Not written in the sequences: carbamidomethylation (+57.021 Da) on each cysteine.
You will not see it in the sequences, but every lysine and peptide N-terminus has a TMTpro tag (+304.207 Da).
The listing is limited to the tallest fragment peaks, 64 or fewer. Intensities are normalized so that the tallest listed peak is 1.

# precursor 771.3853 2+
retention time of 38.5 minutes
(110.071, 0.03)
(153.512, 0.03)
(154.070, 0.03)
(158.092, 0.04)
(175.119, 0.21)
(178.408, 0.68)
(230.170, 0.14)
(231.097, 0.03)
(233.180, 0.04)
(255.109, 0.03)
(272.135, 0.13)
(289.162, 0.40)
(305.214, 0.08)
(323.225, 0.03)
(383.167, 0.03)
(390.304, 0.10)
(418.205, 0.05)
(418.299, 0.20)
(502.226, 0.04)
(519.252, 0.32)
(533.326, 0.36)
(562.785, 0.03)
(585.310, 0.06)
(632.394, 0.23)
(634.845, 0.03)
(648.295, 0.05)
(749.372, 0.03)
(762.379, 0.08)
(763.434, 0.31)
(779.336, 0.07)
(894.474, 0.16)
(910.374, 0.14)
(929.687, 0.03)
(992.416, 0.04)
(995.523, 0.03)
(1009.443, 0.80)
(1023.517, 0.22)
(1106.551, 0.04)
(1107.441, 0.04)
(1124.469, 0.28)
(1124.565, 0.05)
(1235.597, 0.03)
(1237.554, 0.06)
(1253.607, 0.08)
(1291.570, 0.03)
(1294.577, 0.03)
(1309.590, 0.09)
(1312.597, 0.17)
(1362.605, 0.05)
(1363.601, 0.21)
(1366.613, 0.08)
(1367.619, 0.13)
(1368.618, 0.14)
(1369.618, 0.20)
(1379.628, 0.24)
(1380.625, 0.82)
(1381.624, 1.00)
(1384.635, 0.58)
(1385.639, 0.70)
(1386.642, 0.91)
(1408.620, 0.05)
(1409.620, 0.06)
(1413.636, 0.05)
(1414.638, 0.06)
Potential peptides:
* LDVMMETENR | secure, 99%
Mods: only the fixed ones | Molecular formula: C57[13C]7H109N15[15N]2O22S2 | Precursor mass error: +0.7 ppm | Share of listed intensity explained: 40% | Bond coverage: 9 of 9 | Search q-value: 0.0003 | Protein's organism: Homo sapiens | Precursor neutral mass: 1540.756 Da | Residues the ladder does not order: none
What each peak is: {"y_8": 1009.443, "y_2": 289.162, "b_2": 533.326, "y_4": 519.252, "b_4": 763.434, "y_9": 1124.469, "b_3": 632.394, "b_6": 1023.517, "y_1": 175.119, "b_1": 418.299, "b_5": 894.474, "y_7": 910.374, "y_2-NH3": 272.135, "a_1": 390.304, "precursor-H2O++": 762.379, "b_8": 1253.607, "cleaved tag": 305.214, "y_6": 779.336, "b_7": 1124.565, "y_3": 418.205, "y_5": 648.295, "y_1-NH3": 158.092, "y_9-NH3": 1107.441, "b_7-H2O": 1106.551, "y_4-NH3": 502.226, "y_8-NH3": 992.416, "a_6": 995.523, "b_8-H2O": 1235.597}

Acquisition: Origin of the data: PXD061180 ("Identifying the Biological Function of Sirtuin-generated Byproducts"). Taxon: Homo sapiens. Protein digestion was performed with trypsin. Instrument: Orbitrap Fusion Lumos, HCD.